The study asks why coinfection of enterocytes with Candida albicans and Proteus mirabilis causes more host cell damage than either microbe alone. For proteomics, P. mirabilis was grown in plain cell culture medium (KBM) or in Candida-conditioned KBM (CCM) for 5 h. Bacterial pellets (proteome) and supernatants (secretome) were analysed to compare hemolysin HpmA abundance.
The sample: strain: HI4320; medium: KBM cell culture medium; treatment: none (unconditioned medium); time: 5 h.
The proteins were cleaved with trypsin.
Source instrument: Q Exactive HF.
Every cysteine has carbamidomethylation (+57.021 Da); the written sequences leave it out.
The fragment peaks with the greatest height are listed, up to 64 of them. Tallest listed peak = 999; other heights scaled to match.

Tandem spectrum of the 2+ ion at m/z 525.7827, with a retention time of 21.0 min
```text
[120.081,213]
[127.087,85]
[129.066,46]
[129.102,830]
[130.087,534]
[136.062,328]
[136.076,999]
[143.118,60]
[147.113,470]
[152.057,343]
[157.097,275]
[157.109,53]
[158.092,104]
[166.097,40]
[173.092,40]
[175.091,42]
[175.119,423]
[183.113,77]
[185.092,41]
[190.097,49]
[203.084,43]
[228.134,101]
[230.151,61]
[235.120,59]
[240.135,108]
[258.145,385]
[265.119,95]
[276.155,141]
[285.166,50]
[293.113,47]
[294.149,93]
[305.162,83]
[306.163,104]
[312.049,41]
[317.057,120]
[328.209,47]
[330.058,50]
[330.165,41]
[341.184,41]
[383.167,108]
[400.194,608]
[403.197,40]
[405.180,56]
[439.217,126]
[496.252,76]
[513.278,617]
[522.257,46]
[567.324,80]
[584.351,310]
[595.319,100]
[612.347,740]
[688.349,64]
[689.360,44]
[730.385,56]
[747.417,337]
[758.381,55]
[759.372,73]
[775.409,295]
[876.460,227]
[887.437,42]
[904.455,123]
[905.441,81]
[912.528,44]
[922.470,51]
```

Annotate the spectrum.
129.102 = y1-H2O | 130.087 = y1-NH3 | 136.076 = imm. Y | 147.113 = y1 | 258.145 = y2-H2O | 265.119 = internal-YE-CO | 276.155 = y2 | 285.166 = b2 | 293.113 = internal-YE | 383.167 = b3-NH3 | 400.194 = b3 | 439.217 = y3 | 496.252 = b4-NH3 | 513.278 = b4 | 584.351 = a5 | 595.319 = b5-NH3 | 612.347 = b5 | 747.417 = a6 | 758.381 = b6-NH3 | 775.409 = b6 | 876.460 = a7 | 904.455 = b7

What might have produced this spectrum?
RQDLVYEK
ID confidence: near certain